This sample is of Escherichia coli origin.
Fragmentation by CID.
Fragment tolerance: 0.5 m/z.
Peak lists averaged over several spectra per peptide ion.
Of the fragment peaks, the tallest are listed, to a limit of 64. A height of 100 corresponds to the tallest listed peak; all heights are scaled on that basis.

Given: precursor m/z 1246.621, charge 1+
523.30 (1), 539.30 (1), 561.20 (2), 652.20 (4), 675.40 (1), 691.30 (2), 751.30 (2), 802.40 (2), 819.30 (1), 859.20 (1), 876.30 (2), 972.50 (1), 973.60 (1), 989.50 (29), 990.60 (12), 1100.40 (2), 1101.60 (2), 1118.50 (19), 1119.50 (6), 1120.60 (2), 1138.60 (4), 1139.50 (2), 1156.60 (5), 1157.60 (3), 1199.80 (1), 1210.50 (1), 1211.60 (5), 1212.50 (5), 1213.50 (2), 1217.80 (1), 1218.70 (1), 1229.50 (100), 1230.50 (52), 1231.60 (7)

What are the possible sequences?
1) QEIGQIVGC[Carbamidomethyl]SR [0.99]

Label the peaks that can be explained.
y6+ = 691.30, y8+ +GQ = 876.30, y9+ +I = 989.50, y10+ +E = 1118.50, precursor-NH3+ = 1229.50, y9+ isotope = 990.60, y10+ isotope = 1119.50

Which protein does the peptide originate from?
DNA-binding transcriptional dual regulator CRP (crp, P0ACJ8), residues 171 to 181.

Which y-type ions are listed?
y6, y8, y9 and y10.